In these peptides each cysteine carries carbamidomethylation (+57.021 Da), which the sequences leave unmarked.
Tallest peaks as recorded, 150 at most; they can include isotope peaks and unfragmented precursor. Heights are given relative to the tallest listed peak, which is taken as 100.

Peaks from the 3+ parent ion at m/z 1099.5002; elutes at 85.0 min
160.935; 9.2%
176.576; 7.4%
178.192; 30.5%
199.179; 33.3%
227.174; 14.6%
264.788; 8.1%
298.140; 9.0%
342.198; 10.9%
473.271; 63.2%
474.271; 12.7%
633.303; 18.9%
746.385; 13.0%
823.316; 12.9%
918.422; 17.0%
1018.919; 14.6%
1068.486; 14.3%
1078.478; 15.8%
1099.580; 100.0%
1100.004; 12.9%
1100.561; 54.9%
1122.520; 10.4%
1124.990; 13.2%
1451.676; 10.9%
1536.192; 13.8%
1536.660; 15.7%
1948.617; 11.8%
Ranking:
#1 ILDSVEDNYIVLNKDDNEECGDICPGTAK (prob. 90%)
Theoretical neutral mass: 3295.4861 Da; Backbone bonds with an ion: 7 of 28; Source protein: Insulin receptor (INSR, P06213); Species: Homo sapiens; Order not fixed by the main ion series: S4-E19, G21-D22, P25-K29
Peak labels:
a2+ 199.179
b2+ 227.174
b3+ 342.198
y5+ 473.271
y5+ isotope 474.271
y6+ 633.303
y7+ 746.385
y9+ 918.422
y10+ 1078.478

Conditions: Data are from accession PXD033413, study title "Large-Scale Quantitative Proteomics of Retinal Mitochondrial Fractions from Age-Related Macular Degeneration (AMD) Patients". Origin (species): Homo sapiens. Label-free quantitative proteomics of organelle (mitochondria)-enriched fractions of retinal pigment epithelium from human donor eyes, comparing donors without AMD (Minnesota Grading System stage 1) with donors with early AMD (stage 2). The aim is to find dysregulation of the RPE mitochondrial proteome during the transition from healthy aging to early AMD. Digestion: trypsin. Which instrument? Orbitrap Fusion Lumos.